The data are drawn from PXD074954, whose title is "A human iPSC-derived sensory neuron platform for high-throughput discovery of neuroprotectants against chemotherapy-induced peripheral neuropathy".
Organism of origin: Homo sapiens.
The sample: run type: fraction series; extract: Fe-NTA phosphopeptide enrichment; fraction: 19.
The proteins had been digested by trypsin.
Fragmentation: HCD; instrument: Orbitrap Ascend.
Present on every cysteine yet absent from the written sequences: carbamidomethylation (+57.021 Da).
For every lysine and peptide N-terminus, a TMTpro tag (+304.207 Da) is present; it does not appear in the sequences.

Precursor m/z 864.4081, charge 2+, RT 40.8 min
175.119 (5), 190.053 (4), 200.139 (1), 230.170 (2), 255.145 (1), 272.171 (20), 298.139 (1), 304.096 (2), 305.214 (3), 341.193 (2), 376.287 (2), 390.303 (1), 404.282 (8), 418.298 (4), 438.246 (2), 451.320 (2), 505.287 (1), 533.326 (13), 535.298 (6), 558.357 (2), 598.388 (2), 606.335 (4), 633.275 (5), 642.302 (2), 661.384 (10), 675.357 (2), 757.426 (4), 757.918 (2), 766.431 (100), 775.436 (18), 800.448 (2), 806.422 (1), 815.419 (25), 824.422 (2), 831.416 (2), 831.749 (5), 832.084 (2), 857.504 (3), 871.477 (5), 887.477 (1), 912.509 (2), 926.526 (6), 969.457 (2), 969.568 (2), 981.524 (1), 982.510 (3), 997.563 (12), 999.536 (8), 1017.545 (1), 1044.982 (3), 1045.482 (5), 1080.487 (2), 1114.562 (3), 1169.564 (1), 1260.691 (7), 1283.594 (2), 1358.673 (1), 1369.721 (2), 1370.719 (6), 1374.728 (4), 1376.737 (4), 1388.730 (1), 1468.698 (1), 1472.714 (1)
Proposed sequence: LDQPVS[Phospho]APPS[Phospho]PR 0.99
Mass error: -0.0 ppm | Explained intensity: 35% | Protein: Coiled-coil domain-containing protein 6 (CCDC6, Q16204) | Position in protein: 235-246 | Protein's organism: Homo sapiens | Neutral mass: 1726.802 Da | Stretches of unproven order: P4-V5, S6-A7, P8-S10
Matched peaks: prec-H3PO4^2 (815.419) | y2 (272.171) | b2 (533.326) | b7-H3PO4 (997.563) | b3 (661.384) | y5-H3PO4 (535.298) | b6-H3PO4 (926.526) | y1 (175.119) | y5 (633.275) | y6-H3PO4 (606.335) | b1 (418.298) | b5 (857.504) | cleaved tag (305.214) | y4-H3PO4 (438.246) | y9-H3PO4 (969.457) | y3-H3PO4 (341.193) | a1 (390.303) | b10-H3PO4 (1358.673) | y2-NH3 (255.145)